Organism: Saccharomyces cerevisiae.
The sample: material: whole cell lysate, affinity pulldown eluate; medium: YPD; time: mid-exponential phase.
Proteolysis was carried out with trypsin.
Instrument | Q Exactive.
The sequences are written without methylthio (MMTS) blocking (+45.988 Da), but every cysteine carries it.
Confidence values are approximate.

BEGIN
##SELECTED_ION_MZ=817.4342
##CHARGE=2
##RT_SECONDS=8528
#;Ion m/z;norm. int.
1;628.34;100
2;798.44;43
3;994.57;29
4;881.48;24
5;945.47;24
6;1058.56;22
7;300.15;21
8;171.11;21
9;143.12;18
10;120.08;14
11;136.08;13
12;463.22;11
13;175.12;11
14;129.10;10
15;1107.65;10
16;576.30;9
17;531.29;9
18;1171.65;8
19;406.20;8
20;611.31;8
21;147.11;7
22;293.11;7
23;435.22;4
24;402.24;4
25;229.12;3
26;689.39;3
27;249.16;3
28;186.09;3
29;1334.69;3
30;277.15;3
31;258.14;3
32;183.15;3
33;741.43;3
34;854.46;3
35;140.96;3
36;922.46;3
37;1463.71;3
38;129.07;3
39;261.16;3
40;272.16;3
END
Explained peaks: 136.08 Imm-Y; 143.12 a2; 171.11 b2; 175.12 y1; 229.12 int VE; 249.16 int YL-CO; 272.16 a3; 277.15 int YL; 293.11 int EY; 300.15 b3; 402.24 y3; 406.20 int EYL; 435.22 a4; 463.22 b4; 531.29 y4; 576.30 b5; 611.31 y5-NH3; 628.34 y5; 689.39 b6; 741.43 y6; 798.44 y7; 881.48 y8-CH4SO; 945.47 y8; 994.57 y9-CH4SO; 1058.56 y9; 1107.65 y10-CH4SO; 1171.65 y10
Best hit: AVEYLLM[+15.9949]GIPENLR
Est. probability: 99%
Other possibilities: none close
Elemental formula: C73H120N18O22S | Mass error: -0.4 ppm | Backbone bonds with an ion: 11 of 13 | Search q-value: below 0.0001 | Species: Saccharomyces cerevisiae | Residues the ladder does not order: A1-V2, N12-L13